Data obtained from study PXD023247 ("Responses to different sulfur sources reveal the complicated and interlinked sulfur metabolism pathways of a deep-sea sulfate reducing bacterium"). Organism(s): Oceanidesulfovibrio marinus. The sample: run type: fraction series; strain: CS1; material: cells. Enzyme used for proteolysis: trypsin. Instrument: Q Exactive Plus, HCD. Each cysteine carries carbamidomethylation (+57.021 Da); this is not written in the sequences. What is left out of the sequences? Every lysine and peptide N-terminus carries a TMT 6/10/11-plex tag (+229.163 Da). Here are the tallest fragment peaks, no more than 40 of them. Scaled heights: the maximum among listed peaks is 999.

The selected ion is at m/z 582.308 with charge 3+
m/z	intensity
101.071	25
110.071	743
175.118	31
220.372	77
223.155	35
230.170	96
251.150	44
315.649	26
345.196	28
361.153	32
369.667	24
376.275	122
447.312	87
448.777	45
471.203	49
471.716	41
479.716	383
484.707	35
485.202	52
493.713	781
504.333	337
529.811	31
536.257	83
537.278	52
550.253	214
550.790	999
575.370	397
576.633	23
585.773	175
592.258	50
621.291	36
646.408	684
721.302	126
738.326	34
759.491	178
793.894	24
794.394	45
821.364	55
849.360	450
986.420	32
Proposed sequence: DSCEQHLAAGAK
Confidence: 99%
Close rivals: none in contention
Modified residues: only the fixed ones
Chemical formula: C67[13C]8H123N19[15N]2O24S
Calculated mass: 1743.8980 Da
Intensity explained: 72%
Bonds covered: 10 of 11
Species: Oceanidesulfovibrio marinus
Measured neutral mass: 1743.902 Da
Interpreted peaks:
493.713	b(6)++
110.071	immonium H
646.408	y(5)
849.360	b(5)
575.370	y(4)
504.333	y(3)
550.253	b(7)++
759.491	y(6)
585.773	b(8)++
721.302	b(4)
376.275	y(1)
230.170	tag ion
447.312	y(2)
821.364	a(5)
485.202	b(6)-NH3++
592.258	b(3)
448.777	y(7)++
251.150	internal HL
621.291	b(9)++
484.707	b(6)-H2O++
223.155	internal HL-CO
986.420	b(6)
345.196	b(1)
101.071	immonium Q
576.633	parent-NH3+++